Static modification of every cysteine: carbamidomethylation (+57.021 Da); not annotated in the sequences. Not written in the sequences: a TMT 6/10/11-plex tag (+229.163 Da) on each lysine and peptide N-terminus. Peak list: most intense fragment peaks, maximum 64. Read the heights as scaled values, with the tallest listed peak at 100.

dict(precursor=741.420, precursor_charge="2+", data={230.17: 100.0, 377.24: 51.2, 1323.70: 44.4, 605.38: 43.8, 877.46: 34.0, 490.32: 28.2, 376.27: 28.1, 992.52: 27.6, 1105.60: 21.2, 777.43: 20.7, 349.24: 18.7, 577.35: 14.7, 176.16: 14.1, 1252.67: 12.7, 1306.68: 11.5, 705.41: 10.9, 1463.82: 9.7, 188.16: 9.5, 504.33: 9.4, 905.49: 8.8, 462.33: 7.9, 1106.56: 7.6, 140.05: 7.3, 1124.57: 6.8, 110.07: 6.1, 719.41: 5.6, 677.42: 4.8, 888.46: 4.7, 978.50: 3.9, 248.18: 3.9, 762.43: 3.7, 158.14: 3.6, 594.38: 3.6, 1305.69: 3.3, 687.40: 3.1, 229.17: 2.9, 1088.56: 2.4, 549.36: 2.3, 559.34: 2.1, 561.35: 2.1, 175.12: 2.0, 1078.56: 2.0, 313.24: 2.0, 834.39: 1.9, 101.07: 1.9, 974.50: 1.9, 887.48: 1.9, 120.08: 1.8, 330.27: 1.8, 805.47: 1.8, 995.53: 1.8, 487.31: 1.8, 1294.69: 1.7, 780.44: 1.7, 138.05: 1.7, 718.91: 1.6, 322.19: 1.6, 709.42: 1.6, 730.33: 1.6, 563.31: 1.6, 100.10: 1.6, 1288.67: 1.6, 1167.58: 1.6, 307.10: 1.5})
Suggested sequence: FLSQGDTQK (confidence 99%)
Calculated mass: 1480.8291 Da | Explained intensity: 73% | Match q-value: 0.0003 | Protein: ODAD1 central coiled coil region domain-containing protein (NEMVEDRAFT_v1g213633, A7SKE0) | Residues: 315-323 | Protein's organism: Nematostella vectensis | Measured neutral mass: 1480.825 Da | Order taken from the database: none
Peak assignments: {"101.07": "immonium Q", "120.08": "immonium F", "230.17": "whole tag", "349.24": "a1", "376.27": "y1", "377.24": "b1", "462.33": "a2", "487.31": "y2-NH3", "490.32": "b2", "504.33": "y2", "549.36": "a3", "559.34": "b3-H2O", "577.35": "b3", "605.38": "y3", "677.42": "a4", "687.40": "b4-H2O", "705.41": "b4", "762.43": "b5", "777.43": "y5", "877.46": "b6", "887.48": "y6-H2O", "888.46": "y6-NH3", "905.49": "y6", "974.50": "y7-H2O", "978.50": "b7", "992.52": "y7", "1078.56": "a8", "1088.56": "b8-H2O", "1105.60": "y8", "1106.56": "b8"}

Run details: In terms of species, the sample is from Nematostella vectensis. The sample: material: decellularized mesoglea (extracellular matrix). Digestion was done with trypsin. Data acquired on Q Exactive.